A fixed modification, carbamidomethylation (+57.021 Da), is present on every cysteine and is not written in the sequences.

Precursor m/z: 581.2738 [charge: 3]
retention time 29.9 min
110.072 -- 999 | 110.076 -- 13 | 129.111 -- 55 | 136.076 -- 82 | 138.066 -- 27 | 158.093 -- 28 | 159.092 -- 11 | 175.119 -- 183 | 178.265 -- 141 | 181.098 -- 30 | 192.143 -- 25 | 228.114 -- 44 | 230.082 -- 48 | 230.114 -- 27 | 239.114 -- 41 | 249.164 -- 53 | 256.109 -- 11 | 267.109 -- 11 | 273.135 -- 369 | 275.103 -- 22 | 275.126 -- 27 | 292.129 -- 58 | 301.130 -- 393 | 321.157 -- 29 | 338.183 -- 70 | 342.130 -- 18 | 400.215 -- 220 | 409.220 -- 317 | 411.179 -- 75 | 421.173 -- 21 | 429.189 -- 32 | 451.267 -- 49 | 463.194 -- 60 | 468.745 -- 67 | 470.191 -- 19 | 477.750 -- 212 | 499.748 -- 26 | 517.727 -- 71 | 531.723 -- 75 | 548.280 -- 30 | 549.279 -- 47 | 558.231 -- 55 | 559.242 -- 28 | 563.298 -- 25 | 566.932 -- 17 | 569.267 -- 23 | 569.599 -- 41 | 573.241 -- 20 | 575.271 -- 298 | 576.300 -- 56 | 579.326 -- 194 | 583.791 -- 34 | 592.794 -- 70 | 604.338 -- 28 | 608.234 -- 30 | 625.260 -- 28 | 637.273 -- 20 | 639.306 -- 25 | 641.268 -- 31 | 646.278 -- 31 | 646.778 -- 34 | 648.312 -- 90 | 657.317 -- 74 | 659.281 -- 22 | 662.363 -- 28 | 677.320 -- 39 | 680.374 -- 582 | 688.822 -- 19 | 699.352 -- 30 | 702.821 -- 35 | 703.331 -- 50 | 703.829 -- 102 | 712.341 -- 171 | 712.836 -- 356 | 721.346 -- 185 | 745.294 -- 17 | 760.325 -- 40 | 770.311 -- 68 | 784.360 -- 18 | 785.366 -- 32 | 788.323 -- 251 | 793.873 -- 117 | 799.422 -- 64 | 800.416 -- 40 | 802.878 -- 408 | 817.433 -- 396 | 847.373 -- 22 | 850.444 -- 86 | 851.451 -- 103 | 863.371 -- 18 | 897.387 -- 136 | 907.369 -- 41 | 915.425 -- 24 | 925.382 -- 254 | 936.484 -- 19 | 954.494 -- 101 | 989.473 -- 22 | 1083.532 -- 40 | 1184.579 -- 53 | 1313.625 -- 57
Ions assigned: y1 +R at 175.12 | y2 +Y at 338.18 | y3 +I at 451.27 | y4 +Q at 579.33 | y5 +T at 680.37 | y6 +H at 817.43 | y6^2 at 409.22 | y7 +H at 954.49 | y7^2 at 477.75 | y8 +E at 1083.53 | y9 +T at 1184.58 | y9^2 at 592.79 | y10 +E at 1313.63 | y10^2 at 657.32 | y11^2 +Q at 721.35 | y12^2 +Y at 802.88 | b2 +HY at 301.13 | b3 +Q at 429.19 | b4 +E at 558.23 | b5 +T at 659.28 | b6 +E at 788.32 | b7 +H at 925.38 | b7^2 at 463.19 | b8^2 +H at 531.72 | b10^2 +TQ at 646.28 | b11^2 +I at 702.82 | y1-17 at 158.09 | y2-17 at 321.16 | y5-18 at 662.36 | y6-18 at 799.42 | y6-18^2 at 400.22 | y7-18 at 936.48 | y7-18^2 at 468.75 | y9-18^2 at 583.79 | y10-18^2 at 648.31 | y11-18^2 at 712.34 | y11-17^2 at 712.84 | y12-18^2 at 793.87 | b3-18 at 411.18 | b5-18 at 641.27 | b6-18 at 770.31 | b7-18 at 907.37 | b9-18^2 at 573.24 | b10-18^2 at 637.27 | a2 at 273.14 | a6 at 760.33 | a7 at 897.39 | precursor-18^3 at 575.27 | internal TQ at 230.11 | internal HT at 239.11 | internal EH at 267.11 | internal HH at 275.13 | internal YQ at 292.13 | internal YQE at 421.17 | immonium H at 110.07 | immonium Y at 136.08 | b10^2 isotope at 646.78
Candidate: HYQETEHHTQIYR (prob. 99%)
Modified residues: none
Calculated mass: 1740.7968 Da
Cleavages seen: 12 of 12
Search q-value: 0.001
Stretches of unproven order: none

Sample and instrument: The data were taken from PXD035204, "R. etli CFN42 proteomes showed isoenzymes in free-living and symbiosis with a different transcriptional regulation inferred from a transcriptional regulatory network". The sample originates from Rhizobium etli CFN 42. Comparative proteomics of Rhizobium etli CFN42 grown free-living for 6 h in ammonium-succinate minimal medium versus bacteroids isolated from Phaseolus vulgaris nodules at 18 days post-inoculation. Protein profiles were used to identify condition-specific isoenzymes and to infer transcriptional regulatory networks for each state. Recorded for this sample: strain: CFN42; material: free-living cells; setting: free-living culture; time: 6 h growth; medium: minimal medium with ammonium chloride and succinate. Protein digestion was performed with trypsin. Data were collected with HCD fragmentation on LTQ.